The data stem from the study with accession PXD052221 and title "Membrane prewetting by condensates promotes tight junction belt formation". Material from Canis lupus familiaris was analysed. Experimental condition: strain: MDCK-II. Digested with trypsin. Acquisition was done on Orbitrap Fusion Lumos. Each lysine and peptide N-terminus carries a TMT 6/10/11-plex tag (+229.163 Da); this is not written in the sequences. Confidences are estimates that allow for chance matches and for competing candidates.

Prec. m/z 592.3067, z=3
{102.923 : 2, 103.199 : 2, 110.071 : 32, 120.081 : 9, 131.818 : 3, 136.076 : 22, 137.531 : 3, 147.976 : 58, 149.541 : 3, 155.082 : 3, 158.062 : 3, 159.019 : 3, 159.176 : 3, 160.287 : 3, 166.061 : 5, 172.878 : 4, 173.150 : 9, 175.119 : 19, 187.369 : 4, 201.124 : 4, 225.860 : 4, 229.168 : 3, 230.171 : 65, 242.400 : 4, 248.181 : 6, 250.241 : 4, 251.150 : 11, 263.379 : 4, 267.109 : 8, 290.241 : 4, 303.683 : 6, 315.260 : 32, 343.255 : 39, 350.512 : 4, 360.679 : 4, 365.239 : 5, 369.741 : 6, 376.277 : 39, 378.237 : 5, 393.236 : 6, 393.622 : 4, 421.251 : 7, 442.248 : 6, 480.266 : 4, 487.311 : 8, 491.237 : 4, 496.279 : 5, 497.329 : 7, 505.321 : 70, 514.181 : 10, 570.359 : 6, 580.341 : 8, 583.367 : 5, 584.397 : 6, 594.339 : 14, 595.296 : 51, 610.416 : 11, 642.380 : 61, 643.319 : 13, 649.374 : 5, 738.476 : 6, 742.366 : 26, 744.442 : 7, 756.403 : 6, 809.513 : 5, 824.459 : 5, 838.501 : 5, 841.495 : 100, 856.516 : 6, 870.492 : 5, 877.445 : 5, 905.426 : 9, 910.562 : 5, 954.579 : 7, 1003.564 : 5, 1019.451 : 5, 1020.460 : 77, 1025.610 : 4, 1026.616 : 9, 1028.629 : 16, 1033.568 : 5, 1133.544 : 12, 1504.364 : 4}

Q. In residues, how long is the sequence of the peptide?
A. The peptide has 10 residues.

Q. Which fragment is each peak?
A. 376.28: y1; 505.32: y2; 642.38: y3; 378.24: y4^2+; 870.49: y5; 1033.57: y6; 393.24: b1; 480.27: b2; 595.30: b3; 742.37: b4; 905.43: b5; 1020.46: b6; 1133.54: b7; 487.31: y2-18; 365.24: a1; 251.15: int(LH); 267.11: int(HE); 110.07: imm H; 120.08: imm F; 136.08: imm Y; 230.17: tag ion

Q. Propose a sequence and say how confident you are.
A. YSDFYDLHEK - 99%